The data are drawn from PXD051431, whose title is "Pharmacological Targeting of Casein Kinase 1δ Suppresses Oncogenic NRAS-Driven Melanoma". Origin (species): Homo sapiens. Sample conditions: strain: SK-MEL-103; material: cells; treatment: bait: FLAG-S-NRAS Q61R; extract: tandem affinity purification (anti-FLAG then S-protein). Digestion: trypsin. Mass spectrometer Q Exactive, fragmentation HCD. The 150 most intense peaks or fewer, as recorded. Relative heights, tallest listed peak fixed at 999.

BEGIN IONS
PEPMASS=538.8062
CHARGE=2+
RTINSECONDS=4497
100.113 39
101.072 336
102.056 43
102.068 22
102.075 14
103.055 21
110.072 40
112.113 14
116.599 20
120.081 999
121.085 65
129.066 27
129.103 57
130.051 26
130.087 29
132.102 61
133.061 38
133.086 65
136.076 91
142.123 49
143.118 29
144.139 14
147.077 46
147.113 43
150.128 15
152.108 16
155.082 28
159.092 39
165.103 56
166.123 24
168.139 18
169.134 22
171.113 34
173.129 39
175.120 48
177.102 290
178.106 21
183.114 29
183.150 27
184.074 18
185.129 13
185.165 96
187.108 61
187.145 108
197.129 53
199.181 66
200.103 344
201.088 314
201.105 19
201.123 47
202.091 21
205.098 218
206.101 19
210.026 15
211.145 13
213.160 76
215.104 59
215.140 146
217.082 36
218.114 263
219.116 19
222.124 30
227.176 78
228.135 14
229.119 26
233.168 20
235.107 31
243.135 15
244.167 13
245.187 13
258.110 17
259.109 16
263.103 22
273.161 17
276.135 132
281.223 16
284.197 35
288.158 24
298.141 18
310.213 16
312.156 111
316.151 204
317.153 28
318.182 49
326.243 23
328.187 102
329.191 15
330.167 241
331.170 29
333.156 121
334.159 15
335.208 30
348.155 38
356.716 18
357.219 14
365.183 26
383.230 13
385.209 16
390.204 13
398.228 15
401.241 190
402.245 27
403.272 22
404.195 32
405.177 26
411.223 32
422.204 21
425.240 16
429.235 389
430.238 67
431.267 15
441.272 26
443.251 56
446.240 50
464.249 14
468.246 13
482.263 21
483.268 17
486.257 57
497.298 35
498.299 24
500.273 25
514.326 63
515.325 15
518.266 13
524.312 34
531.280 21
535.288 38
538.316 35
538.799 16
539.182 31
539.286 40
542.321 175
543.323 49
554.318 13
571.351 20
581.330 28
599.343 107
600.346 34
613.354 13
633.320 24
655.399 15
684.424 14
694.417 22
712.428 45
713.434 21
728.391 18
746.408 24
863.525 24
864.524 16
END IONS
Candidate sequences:
- ITDVIIGFQA (prob. 99%)
Molecular formula: C50H81N11O15
Calculated monoisotopic mass: 1075.5914 Da
Precursor mass error: +6.0 ppm
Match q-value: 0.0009
Source protein: Myosin-9 (MYH9, P35579)
Location: 779-788
Organism: Homo sapiens
Neutral mass: 1075.598 Da
Cleavage: one end was not made by the enzyme
Residues the ladder does not order: I1-T2, Q9-A10
Assignments: 101.07: immonium Q | 102.08: immonium Q 13C | 120.08: immonium F | 121.09: immonium F 13C | 187.15: a2 | 197.13: b2-18 | 200.10: y2-18 | 201.09: y2-17 | 201.11: y2-18 13C | 202.09: y2-17 13C | 215.14: b2 | 218.11: y2 | 219.12: y2 13C | 284.20: int IIG | 298.14: int TDV-18 | 312.16: b3-18 | 316.15: int TDV | 317.15: int TDV 13C | 318.18: int IGF | 326.24: int VII | 328.19: int DVI | 329.19: int DVI 13C | 330.17: b3 | 331.17: b3 13C | 333.16: int GFQ | 334.16: int GFQ 13C | 348.16: y3-17 | 365.18: y3 | 401.24: a4 | 402.25: a4 13C | 404.20: y4-18 | 405.18: y4-17 | 411.22: b4-18 | 422.20: y4 | 429.24: b4 | 430.24: b4 13C | 431.27: int IIGF | 441.27: int DVII | 446.24: int IGFQ | 514.33: a5 | 515.33: a5 13C | 518.27: y5-17 | 524.31: b5-18 | 535.29: y5 | 542.32: b5 | 543.32: b5 13C | 655.40: b6 | 694.42: b7-18 | 712.43: b7 | 713.43: b7 13C